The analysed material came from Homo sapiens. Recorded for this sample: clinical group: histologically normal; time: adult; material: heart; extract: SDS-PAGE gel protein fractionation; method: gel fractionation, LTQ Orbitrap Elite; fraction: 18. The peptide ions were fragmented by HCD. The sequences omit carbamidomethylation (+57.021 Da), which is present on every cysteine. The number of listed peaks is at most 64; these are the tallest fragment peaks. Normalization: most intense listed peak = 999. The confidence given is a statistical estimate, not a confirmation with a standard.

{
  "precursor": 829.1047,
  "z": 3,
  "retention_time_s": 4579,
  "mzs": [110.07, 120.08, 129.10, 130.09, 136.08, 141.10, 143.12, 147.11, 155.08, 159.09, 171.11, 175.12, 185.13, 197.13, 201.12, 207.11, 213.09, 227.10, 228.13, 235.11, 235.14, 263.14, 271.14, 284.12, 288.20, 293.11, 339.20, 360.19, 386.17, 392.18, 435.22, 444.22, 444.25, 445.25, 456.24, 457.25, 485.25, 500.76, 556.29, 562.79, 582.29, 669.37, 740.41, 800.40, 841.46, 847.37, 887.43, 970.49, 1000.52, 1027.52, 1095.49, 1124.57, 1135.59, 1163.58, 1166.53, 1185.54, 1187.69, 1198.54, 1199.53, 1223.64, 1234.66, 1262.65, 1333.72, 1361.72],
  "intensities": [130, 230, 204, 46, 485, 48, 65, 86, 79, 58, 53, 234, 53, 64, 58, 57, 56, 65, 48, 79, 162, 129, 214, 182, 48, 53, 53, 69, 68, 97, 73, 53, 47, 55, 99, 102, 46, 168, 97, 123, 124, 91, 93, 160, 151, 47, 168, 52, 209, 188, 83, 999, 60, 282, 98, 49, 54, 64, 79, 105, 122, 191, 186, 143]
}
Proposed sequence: FRPQQTEIYVVPGETALAFYR (very strong, 99%)
Modified residues: none | Formula: C116H173N29O32 | Explained intensity: 67% | Source protein: Cytochrome c oxidase assembly protein COX11, mitochondrial (COX11, Q9Y6N1) | Position in protein: 166-186 | Taxon: Homo sapiens | Measured neutral mass: 2484.292 Da | Order taken from the database: F1-E7, F19-Y20
Ion assignments: 120.08 -> imm. F, 136.08 -> imm. Y, 155.08 -> int(PG), 175.12 -> y1, 185.13 -> int(AL), 197.13 -> int(VP), 235.14 -> int(YV-CO), 263.14 -> int(YV), 284.12 -> int(PGE), 435.22 -> b7-H2O++, 444.22 -> b7++, 485.25 -> y3, 500.76 -> b8++, 556.29 -> y4, 562.79 -> y10++, 582.29 -> b9++, 669.37 -> y5, 740.41 -> y6, 841.46 -> y7, 887.43 -> b7, 970.49 -> y8, 1000.52 -> b8, 1027.52 -> y9, 1124.57 -> y10, 1135.59 -> a9, 1163.58 -> b9, 1223.64 -> y11, 1234.66 -> a10, 1262.65 -> b10, 1333.72 -> a11, 1361.72 -> b11